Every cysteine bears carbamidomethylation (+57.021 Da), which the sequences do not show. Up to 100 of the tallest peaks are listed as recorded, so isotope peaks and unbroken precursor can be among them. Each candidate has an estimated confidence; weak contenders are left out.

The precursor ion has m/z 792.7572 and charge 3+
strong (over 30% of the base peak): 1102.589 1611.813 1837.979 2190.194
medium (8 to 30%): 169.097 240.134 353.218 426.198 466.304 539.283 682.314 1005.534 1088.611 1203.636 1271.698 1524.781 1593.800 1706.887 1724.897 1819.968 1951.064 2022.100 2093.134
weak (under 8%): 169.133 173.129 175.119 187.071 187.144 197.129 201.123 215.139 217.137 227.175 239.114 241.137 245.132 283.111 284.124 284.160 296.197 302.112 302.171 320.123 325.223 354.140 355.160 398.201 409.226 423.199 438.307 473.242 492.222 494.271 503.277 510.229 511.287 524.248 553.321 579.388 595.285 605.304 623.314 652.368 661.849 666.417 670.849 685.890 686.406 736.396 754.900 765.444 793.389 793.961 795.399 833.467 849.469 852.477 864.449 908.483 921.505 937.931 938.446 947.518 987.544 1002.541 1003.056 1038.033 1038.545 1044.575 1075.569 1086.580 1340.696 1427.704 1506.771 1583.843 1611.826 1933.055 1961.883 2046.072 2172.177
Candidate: GEPAALLLSPSHTPPLISADFSR (confidence 99%)
Bond coverage: 18 of 22; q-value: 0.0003
Ion assignments: 169.097 is internal PA, 173.129 is internal LS-CO, 175.119 is y1, 187.071 is b2, 201.123 is internal LS, 227.175 is internal LL, 239.114 is internal HT, 240.134 is internal PAA, 241.137 is internal PAA M+1, 284.124 is b3, 353.218 is internal PAAL, 355.160 is b4, 398.201 is y7++, 423.199 is internal PSHT, 426.198 is b5, 466.304 is internal PAALL, 494.271 is y9-H2O++, 503.277 is y9++, 511.287 is a6, 524.248 is y4, 539.283 is b6, 579.388 is internal PAALLL, 595.285 is y5, 652.368 is b7, 661.849 is y12-H2O++, 670.849 is y12++, 682.314 is y6, 765.444 is b8, 795.399 is y7, 852.477 is b9, 908.483 is y8, 1002.541 is y19-H2O++, 1005.534 is y9, 1102.589 is y10, 1203.636 is y11, 1340.696 is y12, 1506.771 is y14-H2O, 1524.781 is y14, 1593.800 is y15-H2O, 1611.813 is y15, 1706.887 is y16-H2O, 1724.897 is y16, 1819.968 is y17-H2O, 1837.979 is y17, 1933.055 is y18-H2O, 1951.064 is y18, 2022.100 is y19, 2093.134 is y20, 2172.177 is y21-H2O, 2190.194 is y21

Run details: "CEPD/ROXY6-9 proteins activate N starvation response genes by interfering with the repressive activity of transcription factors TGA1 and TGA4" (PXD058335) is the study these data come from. Species: Arabidopsis thaliana. Sample conditions: strain: Col-0; material: root; treatment: biotin 150 µM, 1 h; extract: streptavidin pull-down of biotinylated proteins. Proteins were digested with trypsin. Instrument | Q Exactive HF. Fragment peaks have been charge-reduced to 1+ wherever their charge could be determined.